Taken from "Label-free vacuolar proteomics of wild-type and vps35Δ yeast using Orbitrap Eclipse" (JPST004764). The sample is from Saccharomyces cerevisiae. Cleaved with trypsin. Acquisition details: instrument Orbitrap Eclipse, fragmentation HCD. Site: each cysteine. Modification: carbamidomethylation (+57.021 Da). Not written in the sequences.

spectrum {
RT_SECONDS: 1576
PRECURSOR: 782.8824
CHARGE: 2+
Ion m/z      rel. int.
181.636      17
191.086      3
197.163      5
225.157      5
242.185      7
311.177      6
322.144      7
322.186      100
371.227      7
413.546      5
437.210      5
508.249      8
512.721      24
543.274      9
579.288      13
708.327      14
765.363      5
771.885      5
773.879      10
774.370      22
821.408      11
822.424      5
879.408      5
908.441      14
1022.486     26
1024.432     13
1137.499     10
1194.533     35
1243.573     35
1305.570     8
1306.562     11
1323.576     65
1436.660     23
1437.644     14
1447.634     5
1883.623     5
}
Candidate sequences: {"KIEGDNSLEAADFR": "secure, 99%"}
Modified residues: none
Calculated mass: 1563.7529 Da
Precursor mass error: -1.7 ppm
Intensity explained: 76%
Cleavages seen: 11 of 13
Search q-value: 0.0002
Source protein: 1,3-beta-glucan synthase component FKS1 (FKS1, P38631)
Position in protein: 275-288
Measured neutral mass: 1563.750 Da
What each peak is: [(225.157, "b2-NH3"), (242.185, "b2"), (322.186, "y2"), (371.227, "b3"), (437.210, "y3"), (508.249, "y4"), (543.274, "b5"), (579.288, "y5"), (708.327, "y6"), (773.879, "precursor-H2O++"), (774.370, "precursor-NH3++"), (821.408, "y7"), (908.441, "y8"), (1022.486, "y9"), (1194.533, "y11"), (1243.573, "b12"), (1305.570, "y12-H2O"), (1306.562, "y12-H2O M+1"), (1323.576, "y12"), (1436.660, "y13")]